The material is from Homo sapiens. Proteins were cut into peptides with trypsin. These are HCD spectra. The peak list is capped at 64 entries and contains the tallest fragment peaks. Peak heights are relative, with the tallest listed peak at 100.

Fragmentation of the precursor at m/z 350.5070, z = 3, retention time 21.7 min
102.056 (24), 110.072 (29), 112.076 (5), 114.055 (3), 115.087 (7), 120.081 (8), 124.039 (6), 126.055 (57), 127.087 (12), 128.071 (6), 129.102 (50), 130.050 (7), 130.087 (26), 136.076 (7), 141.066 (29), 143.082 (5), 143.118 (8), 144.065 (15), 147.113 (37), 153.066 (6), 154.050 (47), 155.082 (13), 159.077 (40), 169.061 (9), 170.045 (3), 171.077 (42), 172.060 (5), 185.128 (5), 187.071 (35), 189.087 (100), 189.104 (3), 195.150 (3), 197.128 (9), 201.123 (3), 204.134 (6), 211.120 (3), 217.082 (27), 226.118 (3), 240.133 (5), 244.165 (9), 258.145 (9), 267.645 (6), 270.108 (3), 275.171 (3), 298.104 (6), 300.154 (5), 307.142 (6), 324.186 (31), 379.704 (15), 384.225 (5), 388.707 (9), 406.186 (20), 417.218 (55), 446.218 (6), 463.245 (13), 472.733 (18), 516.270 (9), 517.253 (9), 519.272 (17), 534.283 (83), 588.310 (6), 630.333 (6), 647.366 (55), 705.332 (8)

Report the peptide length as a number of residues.
The peptide has 9 residues.

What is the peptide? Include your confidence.
SEGEIARC[+57.0215]K
Conf.: 99%

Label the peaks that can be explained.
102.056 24 E immonium
110.072 29 ?
112.076 5 ?
114.055 3 ?
115.087 7 ?
120.081 8 ?
124.039 6 ?
126.055 57 ?
127.087 12 ?
128.071 6 ?
129.102 50 y1-H2O
130.050 7 ?
130.087 26 y1-NH3
136.076 7 ?
141.066 29 ?
143.082 5 ?
143.118 8 ?
144.065 15 ?
147.113 37 y1
153.066 6 ?
154.050 47 ?
155.082 13 ?
159.077 40 internal EG-CO
169.061 9 internal EG-H2O
170.045 3 ?
171.077 42 ?
172.060 5 ?
185.128 5 internal IA
187.071 35 internal EG
189.087 100 a2
189.104 3 ?
195.150 3 ?
197.128 9 ?
201.123 3 ?
204.134 6 ?
211.120 3 ?
217.082 27 b2
226.118 3 ?
240.133 5 ?
244.165 9 ?
258.145 9 ?
267.645 6 y4++
270.108 3 ?
275.171 3 ?
298.104 6 ?
300.154 5 internal GEI
307.142 6 y2
324.186 31 y5++
379.704 15 y6-H2O++
384.225 5 ?
388.707 9 y6++
406.186 20 ?
417.218 55 y7++
446.218 6 y3-NH3
463.245 13 y3
472.733 18 y8-H2O++
516.270 9 y4-H2O
517.253 9 y4-NH3
519.272 17 ?
534.283 83 y4
588.310 6 ?
630.333 6 y5-NH3
647.366 55 y5
705.332 8 ?